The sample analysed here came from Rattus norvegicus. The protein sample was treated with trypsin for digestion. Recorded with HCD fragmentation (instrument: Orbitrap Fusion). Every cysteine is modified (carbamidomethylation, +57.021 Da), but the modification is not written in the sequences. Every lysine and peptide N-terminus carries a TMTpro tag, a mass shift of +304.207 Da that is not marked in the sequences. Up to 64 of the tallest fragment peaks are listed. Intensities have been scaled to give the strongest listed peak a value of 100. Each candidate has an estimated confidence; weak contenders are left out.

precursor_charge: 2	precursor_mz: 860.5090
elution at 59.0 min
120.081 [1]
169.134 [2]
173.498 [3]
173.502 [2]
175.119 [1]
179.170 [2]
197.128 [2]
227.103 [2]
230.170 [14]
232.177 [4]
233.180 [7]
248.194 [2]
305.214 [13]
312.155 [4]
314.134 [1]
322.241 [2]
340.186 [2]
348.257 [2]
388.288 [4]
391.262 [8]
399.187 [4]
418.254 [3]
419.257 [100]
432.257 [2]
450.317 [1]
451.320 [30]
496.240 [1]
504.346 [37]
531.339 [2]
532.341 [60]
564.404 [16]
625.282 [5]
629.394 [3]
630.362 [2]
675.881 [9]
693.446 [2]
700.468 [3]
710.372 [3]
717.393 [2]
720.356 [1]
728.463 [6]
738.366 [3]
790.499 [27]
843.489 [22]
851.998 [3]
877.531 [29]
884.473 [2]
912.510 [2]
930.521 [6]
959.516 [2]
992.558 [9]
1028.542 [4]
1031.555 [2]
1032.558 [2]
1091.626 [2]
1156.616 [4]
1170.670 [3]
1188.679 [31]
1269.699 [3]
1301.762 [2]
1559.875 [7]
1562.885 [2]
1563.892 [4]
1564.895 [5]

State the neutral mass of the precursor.
1719.003 Da, which is the difference m/z − 1.00728 multiplied by 2.

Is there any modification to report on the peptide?
Modifications to report: none.

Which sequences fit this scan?
NIPVDSPELK
Assignment confidence: high, 99%
Other possibilities: n/a

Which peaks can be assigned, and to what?
169.134 is int. PV-CO, 197.128 is int. PV, 227.103 is int. PE, 305.214 is whole tag, 312.155 is int. PVD, 314.134 is int. SPE, 340.186 is int. PEL, 391.262 is a1+, 399.187 is int. PVDS, 419.257 is b1+, 451.320 is y1+, 496.240 is int. PVDSP, 504.346 is a2+, 532.341 is b2+, 564.404 is y2+, 625.282 is int. PVDSPE, 629.394 is b3+, 693.446 is y3+, 700.468 is a4+, 728.463 is b4+, 790.499 is y4+, 843.489 is b5+, 851.998 is prec-NH3++, 877.531 is y5+, 912.510 is b6-H2O+, 930.521 is b6+, 992.558 is y6+, 1091.626 is y7+, 1156.616 is b8+, 1170.670 is y8-H2O+, 1188.679 is y8+, 1269.699 is b9+, 1301.762 is y9+

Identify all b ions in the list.
b1, b2, b3, b4, b5, b6, b8 and b9.

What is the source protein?
Kininogen-1 (Kng1, P08934), residues 270 to 279; it is shared, with other genes numbering 4.